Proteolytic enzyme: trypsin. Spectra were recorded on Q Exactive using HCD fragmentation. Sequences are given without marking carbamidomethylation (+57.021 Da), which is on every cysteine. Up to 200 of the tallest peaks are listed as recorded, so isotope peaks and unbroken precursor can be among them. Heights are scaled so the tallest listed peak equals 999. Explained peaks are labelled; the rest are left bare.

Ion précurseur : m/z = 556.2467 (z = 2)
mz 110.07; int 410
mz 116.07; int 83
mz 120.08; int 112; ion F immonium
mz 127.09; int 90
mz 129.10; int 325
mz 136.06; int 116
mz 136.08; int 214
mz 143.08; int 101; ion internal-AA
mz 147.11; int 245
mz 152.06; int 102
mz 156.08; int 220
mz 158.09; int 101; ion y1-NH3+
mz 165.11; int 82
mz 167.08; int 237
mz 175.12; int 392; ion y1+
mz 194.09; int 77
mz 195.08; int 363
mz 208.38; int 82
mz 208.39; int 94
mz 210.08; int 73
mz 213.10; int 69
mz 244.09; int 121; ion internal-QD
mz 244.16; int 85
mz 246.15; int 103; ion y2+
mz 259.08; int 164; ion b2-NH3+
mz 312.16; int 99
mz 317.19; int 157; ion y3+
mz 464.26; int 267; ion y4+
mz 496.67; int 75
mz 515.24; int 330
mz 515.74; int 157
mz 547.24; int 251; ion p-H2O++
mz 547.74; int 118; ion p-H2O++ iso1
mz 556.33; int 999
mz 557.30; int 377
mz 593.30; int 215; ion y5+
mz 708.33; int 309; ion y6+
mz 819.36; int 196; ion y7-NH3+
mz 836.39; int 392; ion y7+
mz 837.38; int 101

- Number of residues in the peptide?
  The peptide is 9 residues long.

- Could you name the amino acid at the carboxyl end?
  Arginine, i.e. R.

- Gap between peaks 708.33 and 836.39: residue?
  The two peaks differ by 128.06; this matches glutamine (Q), residue mass 128.06.

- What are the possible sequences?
  QM(+15.99)QDEFAAR, 99%

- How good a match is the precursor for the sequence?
  The computed m/z is 556.2455; the error is therefore +2.2 ppm.

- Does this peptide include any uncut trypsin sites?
  Count: 0.

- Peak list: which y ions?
  y1, y2, y3, y4, y5, y6 and y7.

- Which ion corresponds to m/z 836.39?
  The peak at m/z 836.39 is y7+: the last 7 residues (QDEFAAR), charge 1+.